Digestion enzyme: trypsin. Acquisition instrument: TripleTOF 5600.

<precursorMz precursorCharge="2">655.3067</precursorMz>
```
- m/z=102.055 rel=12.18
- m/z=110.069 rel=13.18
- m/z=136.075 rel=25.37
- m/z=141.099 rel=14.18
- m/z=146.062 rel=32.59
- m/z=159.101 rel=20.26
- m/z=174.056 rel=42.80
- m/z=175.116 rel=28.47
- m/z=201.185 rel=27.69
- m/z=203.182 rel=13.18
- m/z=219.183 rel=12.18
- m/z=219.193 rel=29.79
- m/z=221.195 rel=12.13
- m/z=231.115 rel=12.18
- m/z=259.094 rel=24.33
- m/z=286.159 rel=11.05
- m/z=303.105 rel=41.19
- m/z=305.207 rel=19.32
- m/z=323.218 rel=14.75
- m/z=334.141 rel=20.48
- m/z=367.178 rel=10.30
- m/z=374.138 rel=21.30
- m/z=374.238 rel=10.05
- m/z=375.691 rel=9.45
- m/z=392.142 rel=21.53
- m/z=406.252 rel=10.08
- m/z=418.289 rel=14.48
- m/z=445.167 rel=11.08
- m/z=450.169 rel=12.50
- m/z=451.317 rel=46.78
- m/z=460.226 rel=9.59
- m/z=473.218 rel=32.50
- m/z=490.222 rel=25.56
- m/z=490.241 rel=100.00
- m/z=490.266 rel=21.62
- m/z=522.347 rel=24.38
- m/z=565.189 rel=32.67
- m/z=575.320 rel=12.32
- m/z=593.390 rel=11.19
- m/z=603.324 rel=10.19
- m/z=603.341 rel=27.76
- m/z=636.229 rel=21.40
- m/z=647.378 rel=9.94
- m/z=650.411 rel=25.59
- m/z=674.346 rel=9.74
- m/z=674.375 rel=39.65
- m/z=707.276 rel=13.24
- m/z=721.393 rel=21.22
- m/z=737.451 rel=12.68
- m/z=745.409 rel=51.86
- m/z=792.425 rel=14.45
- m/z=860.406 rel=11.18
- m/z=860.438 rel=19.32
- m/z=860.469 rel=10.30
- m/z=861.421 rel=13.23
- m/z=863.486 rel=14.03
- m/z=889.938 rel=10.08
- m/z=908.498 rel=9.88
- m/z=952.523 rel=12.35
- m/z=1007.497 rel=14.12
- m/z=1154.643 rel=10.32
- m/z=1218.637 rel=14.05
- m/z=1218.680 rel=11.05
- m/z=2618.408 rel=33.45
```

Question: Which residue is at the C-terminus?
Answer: Arginine, i.e. R.

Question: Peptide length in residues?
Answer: Length: 11 residues.

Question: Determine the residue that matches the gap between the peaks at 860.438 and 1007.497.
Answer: Measured gap 147.059 versus residue mass 147.068: a match to phenylalanine (F).

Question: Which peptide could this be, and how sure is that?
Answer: [Acetyl]-MEFDAAIPMSR [fairly confident, 90%]

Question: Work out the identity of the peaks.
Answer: 102.055: immonium E | 146.062: a1 | 174.056: b1 | 175.116: y1 | 303.105: b2 | 334.141: internal FDA | 392.142: internal EFD | 450.169: b3 | 473.218: y4-NH3 | 490.241: y4 | 565.189: b4 | 603.324: y5 | 636.229: b5 | 674.375: y6 | 707.276: b6 | 745.409: y7 | 860.438: y8 | 1007.497: y9